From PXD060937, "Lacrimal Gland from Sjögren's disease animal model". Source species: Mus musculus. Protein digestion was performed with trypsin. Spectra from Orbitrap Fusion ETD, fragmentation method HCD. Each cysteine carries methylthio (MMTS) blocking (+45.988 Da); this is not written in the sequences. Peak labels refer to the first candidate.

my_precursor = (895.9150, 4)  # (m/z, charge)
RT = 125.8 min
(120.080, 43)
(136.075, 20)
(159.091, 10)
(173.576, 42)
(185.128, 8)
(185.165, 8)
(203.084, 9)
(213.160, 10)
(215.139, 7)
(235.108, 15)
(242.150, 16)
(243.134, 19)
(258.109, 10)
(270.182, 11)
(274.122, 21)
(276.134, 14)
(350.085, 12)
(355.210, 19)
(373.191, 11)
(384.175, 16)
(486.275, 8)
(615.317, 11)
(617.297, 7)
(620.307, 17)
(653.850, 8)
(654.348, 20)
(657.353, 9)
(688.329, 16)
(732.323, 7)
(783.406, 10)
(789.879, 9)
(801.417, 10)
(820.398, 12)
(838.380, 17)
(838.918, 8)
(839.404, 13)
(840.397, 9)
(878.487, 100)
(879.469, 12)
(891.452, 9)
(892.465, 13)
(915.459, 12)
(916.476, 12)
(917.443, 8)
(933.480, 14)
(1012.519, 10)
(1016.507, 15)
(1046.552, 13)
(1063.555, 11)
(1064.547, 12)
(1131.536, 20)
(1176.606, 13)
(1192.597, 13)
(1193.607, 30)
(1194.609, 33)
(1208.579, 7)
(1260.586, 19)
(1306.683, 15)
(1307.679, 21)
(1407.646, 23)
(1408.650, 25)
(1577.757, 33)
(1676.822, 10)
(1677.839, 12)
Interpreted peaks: 355.21 (y3 +HAK) | 688.33 (y6 +CAI) | 801.42 (y7 +L) | 915.46 (y8 +N) | 1016.51 (y9 +T) | 1131.54 (y10 +D) | 1260.59 (y11 +E) | 1407.65 (y12 +F) | 1577.76 (y14 +GL) | 1676.82 (y15 +V) | 838.92 (y15^2) | 1012.52 (y18^2 +AYL) | 276.13 (b2 +FQ) | 620.31 (b6) | 838.38 (b8 +M[Oxidation]A) | 1208.58 (b11 +LQE) | 270.18 (internal LVG) | 350.09 (internal EAC) | 120.08 (imm F) | 136.08 (imm Y) | 1408.65 (y12 M+1) | 1677.84 (y15 M+1)
Ranking:
* FQSSAVM[Oxidation]ALQEACEAYLVGLFEDTNLCAIHAK, 90%
PTMs: oxidation on M7
Molecular formula: C155H242N38O49S5
Calculated mass: 3579.6216 Da
Mass error: +2.6 ppm
Share of listed intensity explained: 36%
Bonds covered: 15 of 31
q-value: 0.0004
Order not fixed by the main ion series: F1-Q2, S3-V6, M7-A8, L9-E11, A12-E14, A15-L17, G19-L20, C27-I29, H30-K32